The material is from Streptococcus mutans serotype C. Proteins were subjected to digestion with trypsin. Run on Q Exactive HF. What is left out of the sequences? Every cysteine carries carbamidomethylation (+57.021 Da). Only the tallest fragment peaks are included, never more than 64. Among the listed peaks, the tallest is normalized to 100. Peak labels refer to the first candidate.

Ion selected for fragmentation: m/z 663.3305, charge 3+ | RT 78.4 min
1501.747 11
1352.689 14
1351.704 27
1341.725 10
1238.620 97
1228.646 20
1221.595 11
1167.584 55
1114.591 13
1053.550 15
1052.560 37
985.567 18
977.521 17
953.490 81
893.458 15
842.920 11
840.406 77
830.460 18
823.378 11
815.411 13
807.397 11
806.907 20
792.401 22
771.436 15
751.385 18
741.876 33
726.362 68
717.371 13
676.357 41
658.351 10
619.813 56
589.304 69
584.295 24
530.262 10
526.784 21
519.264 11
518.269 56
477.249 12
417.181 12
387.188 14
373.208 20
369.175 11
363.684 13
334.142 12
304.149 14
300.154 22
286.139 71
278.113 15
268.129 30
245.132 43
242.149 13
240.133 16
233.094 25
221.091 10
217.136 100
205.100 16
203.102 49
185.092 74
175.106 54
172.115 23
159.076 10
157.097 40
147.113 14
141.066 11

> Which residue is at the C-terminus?
Arginine [R].

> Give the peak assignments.
y5 at 518.269, y6 +A at 589.304, y7 +H at 726.362, y7 2+ at 363.684, y8 +N at 840.406, y9 +L at 953.490, y9 2+ at 477.249, y10 +V at 1052.560, y10 2+ at 526.784, y11 +D at 1167.584, y11 2+ at 584.295, y12 +A at 1238.620, y12 2+ at 619.813, y13 +I at 1351.704, y13 2+ at 676.357, y14 2+ +M at 741.876, y15 2+ +T at 792.401, y16 2+ +T at 842.920, b2 +TT at 203.102, b3 +T at 304.149, y8-NH3 at 823.378, y12-NH3 at 1221.595, b2-H2O at 185.092, b3-H2O at 286.139, b4-H2O at 387.188, a2 at 175.106, internal SA-H2O at 141.066, internal SA at 159.076, internal TM-CO at 205.100, internal MI-CO at 217.136, internal TM at 233.094, internal MI at 245.132, internal IAD at 300.154, internal TTM at 334.142

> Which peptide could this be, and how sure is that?
1) TTTTTMIADVLNHAGQSAR, secure
Apparently also in the isolation window: YGGAFLEELQAK, 2+, precursor 663.34. Ions: y1 at 147.113, b2 at 221.091, b3 at 278.113, y6 at 717.371, y7 at 830.460, y8 at 977.521